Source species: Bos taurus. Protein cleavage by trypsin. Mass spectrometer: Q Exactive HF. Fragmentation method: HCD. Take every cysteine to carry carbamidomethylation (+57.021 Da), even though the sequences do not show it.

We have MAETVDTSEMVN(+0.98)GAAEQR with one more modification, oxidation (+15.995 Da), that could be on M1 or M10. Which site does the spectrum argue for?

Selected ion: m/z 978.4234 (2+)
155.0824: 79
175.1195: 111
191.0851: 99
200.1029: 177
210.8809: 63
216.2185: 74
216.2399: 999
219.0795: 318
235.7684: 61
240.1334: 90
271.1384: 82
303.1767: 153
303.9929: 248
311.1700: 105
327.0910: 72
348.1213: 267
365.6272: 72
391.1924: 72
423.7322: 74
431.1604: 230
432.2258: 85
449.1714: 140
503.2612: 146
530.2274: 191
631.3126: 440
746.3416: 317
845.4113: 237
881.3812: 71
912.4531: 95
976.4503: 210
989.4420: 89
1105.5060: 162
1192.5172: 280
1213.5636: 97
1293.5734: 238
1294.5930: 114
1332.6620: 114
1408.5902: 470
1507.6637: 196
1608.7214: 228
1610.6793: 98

ion(s): b2 at 219.0795, y11 at 1192.5172 and y13 at 1408.5902 | fits: M1 | does not fit: M10. Result: site M1, M(+15.99)AETVDTSEMVN(+0.98)GAAEQR.

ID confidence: confident
Fragment annotation:
155.0824  b2-64
175.1195  y1
191.0851  a2
200.1029  int. GAA
219.0795  b2
303.1767  y2
348.1213  b3
431.1604  b4-18
432.2258  y3
449.1714  b4
503.2612  y4
530.2274  b5-18
631.3126  y6
746.3416  y7
845.4113  y8
976.4503  y9
1105.5060  y10
1192.5172  y11
1293.5734  y12
1408.5902  y13
1507.6637  y14
1608.7214  y15